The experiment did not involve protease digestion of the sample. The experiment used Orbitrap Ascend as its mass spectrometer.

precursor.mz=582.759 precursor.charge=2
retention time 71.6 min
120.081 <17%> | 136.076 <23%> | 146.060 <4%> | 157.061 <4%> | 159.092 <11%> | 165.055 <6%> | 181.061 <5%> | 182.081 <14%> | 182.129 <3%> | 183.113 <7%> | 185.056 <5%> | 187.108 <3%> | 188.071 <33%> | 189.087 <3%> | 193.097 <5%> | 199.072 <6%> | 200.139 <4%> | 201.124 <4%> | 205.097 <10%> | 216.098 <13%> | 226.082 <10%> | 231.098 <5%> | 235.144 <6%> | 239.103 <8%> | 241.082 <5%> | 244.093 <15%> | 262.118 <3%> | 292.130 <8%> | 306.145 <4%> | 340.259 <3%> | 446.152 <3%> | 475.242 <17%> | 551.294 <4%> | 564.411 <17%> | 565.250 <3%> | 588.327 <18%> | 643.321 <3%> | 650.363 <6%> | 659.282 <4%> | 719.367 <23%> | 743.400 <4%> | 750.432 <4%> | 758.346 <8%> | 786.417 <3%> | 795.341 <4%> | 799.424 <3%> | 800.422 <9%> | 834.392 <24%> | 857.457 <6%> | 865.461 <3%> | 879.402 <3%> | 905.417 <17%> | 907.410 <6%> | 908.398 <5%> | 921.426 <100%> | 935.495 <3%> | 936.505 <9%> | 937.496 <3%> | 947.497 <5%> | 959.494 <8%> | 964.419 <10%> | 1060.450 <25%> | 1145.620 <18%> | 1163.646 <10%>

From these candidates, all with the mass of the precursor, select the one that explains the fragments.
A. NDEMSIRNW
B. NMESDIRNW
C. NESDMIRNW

C, namely NESDMIRNW.

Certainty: almost certain
Fragment ions:
921.43 y7
834.39 y6
719.37 y5
588.33 y4
475.24 y3
244.09 b2
216.10 a2
159.09 Imm-W
226.08 b2-H2O
205.10 y1
446.15 b4